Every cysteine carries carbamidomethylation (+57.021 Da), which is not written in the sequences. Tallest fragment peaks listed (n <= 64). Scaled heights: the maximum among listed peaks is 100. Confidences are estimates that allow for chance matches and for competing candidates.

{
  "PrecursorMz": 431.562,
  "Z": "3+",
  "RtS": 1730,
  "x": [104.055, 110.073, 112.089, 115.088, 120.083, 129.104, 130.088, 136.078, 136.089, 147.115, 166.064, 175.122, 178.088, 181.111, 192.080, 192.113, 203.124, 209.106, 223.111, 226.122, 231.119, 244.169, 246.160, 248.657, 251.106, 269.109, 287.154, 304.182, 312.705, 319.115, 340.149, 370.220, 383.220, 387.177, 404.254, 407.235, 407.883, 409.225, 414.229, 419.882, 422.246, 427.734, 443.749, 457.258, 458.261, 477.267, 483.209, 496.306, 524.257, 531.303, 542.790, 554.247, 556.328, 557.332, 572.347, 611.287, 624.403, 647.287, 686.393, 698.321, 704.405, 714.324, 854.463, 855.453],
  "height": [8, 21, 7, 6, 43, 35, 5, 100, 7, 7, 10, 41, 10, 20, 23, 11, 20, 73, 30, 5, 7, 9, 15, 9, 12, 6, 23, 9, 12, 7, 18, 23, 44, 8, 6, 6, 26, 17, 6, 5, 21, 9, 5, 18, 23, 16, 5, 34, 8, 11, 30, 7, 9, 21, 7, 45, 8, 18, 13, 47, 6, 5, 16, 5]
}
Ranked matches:
1. AHMVDDKLHAR 70%
2. AHMVDDKIHAR 30%
Precursor neutral mass: 1291.664 Da
Ion assignments (top candidate):
209.11 → b2
383.22 → y3
175.12 → y1
496.31 → y4
542.79 → y9++
407.88 → y10+++
370.22 → y6++
110.07 → imm(H)
181.11 → a2
340.15 → b3
854.46 → y7
477.27 → y8++
246.16 → y2
312.71 → y5++
192.11 → y3++
427.73 → y7++
248.66 → y4++
624.40 → y5
104.06 → imm(M)
112.09 → imm(R-NH3)
554.25 → b5
483.21 → internal HMVD

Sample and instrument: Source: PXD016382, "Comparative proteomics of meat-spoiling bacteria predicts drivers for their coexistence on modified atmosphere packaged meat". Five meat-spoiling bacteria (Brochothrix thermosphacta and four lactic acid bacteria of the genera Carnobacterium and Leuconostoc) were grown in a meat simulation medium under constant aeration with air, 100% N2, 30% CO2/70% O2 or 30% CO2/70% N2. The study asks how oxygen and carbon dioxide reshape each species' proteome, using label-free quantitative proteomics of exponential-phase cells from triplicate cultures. The sample: material: bacterial cells; medium: meat simulation medium; time: exponential growth phase. Digested with trypsin. Acquired on Q Exactive HF-X with HCD.